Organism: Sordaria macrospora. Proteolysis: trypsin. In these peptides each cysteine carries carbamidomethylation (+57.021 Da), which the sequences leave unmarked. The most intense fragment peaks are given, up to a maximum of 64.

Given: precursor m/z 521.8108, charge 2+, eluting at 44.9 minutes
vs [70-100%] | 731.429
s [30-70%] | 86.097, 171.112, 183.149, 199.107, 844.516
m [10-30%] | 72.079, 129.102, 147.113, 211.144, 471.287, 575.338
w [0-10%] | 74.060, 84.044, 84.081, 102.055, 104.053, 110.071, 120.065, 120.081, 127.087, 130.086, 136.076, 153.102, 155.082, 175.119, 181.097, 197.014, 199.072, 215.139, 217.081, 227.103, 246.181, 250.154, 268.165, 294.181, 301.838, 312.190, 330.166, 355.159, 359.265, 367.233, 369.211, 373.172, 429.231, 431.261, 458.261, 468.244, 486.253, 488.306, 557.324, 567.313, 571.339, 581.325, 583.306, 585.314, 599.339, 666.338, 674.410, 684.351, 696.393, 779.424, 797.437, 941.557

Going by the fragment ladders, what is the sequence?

The precursor at m/z 521.8108 with charge 2+ has a neutral mass of 1041.607 Da.

y series, C-terminal end first, starting from the mass of water plus a proton (19.018):
y1 147.113: +128.095 = K
y2 246.181: +99.068 = V
y3 359.265: +113.084 = L/I
y4 488.306: +129.041 = E
y5 575.338: +87.032 = S
y6 674.410: +99.072 = V
y7 731.429: +57.019 = G
y8 844.516: +113.087 = L/I
y9 941.557: +97.041 = P
Mass difference, last y ion to MH+: 101.06 = T

The b-ion series, read from the N-terminus, with a start of 1.007 (one proton):
b2 199.107: +198.100 = a gap consistent with P + T
b3 312.190: +113.083 = L/I
b4 369.211: +57.021 = G
b? 684.351: +315.140 = a gap consistent with E + W
b? 797.437: +113.086 = L/I
Beyond the last b ion, up to the whole peptide (MH+, less water): 227.17 = a gap consistent with K + V

Match = TPIGVSELVK, mass (calc.) = 1041.607 Da. The mass differences alone cannot distinguish L from I.

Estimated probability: 99%
Fragment assignments:
* 72.08 = V immonium
* 74.06 = a1
* 84.04 = E-H2O immonium
* 84.08 = K-NH3 immonium
* 86.10 = L/I immonium
* 102.06 = E immonium
* 129.10 = y1-H2O
* 130.09 = y1-NH3
* 147.11 = y1
* 171.11 = a2
* 181.10 = b2-H2O
* 183.15 = int. PI-CO
* 199.07 = int. SE-H2O
* 199.11 = b2
* 211.14 = int. PI
* 217.08 = int. SE
* 246.18 = y2
* 268.17 = int. PIG
* 294.18 = b3-H2O
* 312.19 = b3
* 330.17 = int. SEL
* 359.27 = y3
* 367.23 = int. PIGV
* 369.21 = b4
* 373.17 = int. GVSE
* 429.23 = int. VSEL
* 471.29 = y9++
* 488.31 = y4
* 557.32 = y5-H2O
* 575.34 = y5
* 583.31 = int. PIGVSE
* 666.34 = b7-H2O
* 674.41 = y6
* 684.35 = b7
* 731.43 = y7
* 779.42 = b8-H2O
* 797.44 = b8
* 844.52 = y8
* 941.56 = y9